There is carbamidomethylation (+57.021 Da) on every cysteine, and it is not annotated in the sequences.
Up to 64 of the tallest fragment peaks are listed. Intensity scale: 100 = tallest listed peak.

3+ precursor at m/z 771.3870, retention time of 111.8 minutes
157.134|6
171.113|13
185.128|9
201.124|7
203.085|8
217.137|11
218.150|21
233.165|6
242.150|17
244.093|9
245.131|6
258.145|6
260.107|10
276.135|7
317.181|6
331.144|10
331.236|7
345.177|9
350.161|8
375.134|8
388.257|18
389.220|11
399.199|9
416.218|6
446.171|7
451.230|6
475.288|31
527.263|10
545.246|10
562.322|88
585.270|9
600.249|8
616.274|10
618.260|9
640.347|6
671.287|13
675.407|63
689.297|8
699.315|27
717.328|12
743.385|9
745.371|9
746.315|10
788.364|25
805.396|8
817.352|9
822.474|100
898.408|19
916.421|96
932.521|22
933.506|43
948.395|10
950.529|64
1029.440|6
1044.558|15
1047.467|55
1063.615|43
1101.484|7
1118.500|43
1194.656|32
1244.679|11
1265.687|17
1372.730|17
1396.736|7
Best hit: VAMQDATAQMAMLQFISSGLAK [99%]
Mods: none
Calculated mass: 2311.1374 Da
Precursor error: +0.7 ppm
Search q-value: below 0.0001
From protein: Aconitase/3-isopropylmalate dehydratase large subunit alpha/beta/alpha domain-containing protein (g.37027, A0A1B6EQJ4)
Precursor neutral mass: 2311.139 Da
Peak assignments:
822.47 y8
916.42 b9
562.32 y6
950.53 y9
675.41 y7
1047.47 b10
1063.62 y10
1118.50 b11
933.51 y9-NH3
1194.66 y11
475.29 y5
699.32 b7-H2O
788.36 b8
932.52 y9-H2O
218.15 y2
898.41 b9-H2O
388.26 y4
242.15 internal-LQ
1265.69 y12
171.11 b2
717.33 b7
217.14 internal-ML-CO
389.22 internal-LQF
331.14 internal-AMQ
260.11 internal-MQ
616.27 b6
545.25 b5
185.13 internal-LA
244.09 internal-QD
345.18 internal-ISSG
375.13 internal-MQD
203.09 internal-AM
201.12 y2-NH3
446.17 internal-AMQD
1396.74 y13
331.24 y3
276.14 internal-QF
1101.48 b11-NH3
258.15 internal-SGL
245.13 internal-ML
157.13 internal-LA-CO
1029.44 b10-H2O

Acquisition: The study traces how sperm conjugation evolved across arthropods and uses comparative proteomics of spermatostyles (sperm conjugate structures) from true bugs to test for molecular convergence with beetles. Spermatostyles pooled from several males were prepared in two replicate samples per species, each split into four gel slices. Conditions of this sample: organism: Cuerna striata; material: spermatostyles (pooled from several males); extract: SDS-PAGE gel slice, in-gel tryptic digest; fraction: gel slice 2. The enzyme used for digestion was trypsin. The instrument in this experiment was Orbitrap Fusion Lumos.